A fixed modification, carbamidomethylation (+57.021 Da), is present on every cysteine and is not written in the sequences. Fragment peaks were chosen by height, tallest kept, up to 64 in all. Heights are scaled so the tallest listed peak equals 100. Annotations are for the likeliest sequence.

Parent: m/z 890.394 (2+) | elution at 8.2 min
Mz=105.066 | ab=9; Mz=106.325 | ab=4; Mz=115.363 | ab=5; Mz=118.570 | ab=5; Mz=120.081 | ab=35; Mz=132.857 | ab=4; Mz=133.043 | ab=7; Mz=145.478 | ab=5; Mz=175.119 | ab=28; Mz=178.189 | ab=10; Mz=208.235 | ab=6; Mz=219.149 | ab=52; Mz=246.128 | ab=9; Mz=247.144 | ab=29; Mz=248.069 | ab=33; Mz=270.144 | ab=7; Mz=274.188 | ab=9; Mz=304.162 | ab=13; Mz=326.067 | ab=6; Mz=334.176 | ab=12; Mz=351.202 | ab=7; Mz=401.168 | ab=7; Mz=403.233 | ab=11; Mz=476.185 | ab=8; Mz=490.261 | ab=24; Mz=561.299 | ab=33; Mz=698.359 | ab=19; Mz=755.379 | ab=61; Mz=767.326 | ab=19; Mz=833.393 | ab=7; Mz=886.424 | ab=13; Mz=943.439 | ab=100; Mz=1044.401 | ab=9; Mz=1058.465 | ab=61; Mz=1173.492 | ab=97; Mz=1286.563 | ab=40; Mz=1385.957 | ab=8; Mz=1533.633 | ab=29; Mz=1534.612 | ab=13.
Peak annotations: 120.081 (Imm-F), 133.043 (Imm-C(cam)), 175.119 (y(1)+), 219.149 (a(2)+), 247.144 (b(2)+), 248.069 (internal SC), 304.162 (y(2)+), 334.176 (b(3)+), 401.168 (internal LDDG), 403.233 (y(3)+), 490.261 (y(4)+), 561.299 (y(5)+), 698.359 (y(6)+), 755.379 (y(7)+), 767.326 (y(14)++), 886.424 (y(8)+), 943.439 (y(9)+), 1058.465 (y(10)+), 1173.492 (y(11)+), 1286.563 (y(12)+), 1533.633 (y(14)+)
What it could be:
* VFSCLDDGMGHASVER [0.99]
Modified residues: only the fixed ones
Chemical formula: C73H114N22O26S2
Theoretical neutral mass: 1778.7716 Da
Matched intensity: 85%
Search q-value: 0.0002
Measured neutral mass: 1778.773 Da
Stretches of unproven order: V1-F2

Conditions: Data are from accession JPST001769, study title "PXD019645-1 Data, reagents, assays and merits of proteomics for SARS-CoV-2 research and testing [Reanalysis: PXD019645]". Protease used: trypsin. The instrument was Orbitrap Fusion Lumos.